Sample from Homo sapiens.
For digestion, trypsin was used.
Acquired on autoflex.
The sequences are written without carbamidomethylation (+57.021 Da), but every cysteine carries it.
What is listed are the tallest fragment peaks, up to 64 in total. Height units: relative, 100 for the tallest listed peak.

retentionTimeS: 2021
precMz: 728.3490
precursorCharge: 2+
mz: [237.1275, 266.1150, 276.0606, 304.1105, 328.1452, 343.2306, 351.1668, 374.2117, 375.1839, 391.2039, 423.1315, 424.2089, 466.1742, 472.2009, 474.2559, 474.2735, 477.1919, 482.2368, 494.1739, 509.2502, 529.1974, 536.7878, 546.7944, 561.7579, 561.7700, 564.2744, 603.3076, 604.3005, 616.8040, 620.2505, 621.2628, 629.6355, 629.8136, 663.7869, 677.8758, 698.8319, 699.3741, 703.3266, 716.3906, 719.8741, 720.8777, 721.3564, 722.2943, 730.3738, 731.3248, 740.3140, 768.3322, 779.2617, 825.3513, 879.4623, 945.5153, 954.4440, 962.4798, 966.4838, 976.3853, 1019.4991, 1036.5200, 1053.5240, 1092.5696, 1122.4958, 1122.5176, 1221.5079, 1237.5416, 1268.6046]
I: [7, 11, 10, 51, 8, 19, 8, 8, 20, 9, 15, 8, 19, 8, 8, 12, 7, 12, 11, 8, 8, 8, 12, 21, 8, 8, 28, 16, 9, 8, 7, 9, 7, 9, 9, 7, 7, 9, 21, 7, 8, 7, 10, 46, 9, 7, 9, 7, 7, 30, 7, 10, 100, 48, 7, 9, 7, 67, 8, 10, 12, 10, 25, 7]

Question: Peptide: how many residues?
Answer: 14 residues in total.

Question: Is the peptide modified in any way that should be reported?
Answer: No, none to report.

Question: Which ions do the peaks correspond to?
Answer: y(5) at 474.27 | y(6) +E at 603.31 | y(7) +L at 716.39 | y(8) +Y at 879.46 | y(9) +S at 966.48 | y(10) +S at 1053.52 | b(3) +TSD at 304.11 | b(7) at 740.31 | y(7)-NH3 at 699.37 | b(5)-H2O at 472.20 | b(7)-H2O at 722.29 | b(12)-NH3 at 1221.51

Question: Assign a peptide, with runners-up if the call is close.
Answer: TSDVSSYLEGQAAK
P(correct): 0.99

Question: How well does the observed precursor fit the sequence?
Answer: Error -3.7 ppm vs. calculated m/z 728.3517.

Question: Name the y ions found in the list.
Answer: y5, y6, y7, y8, y9 and y10.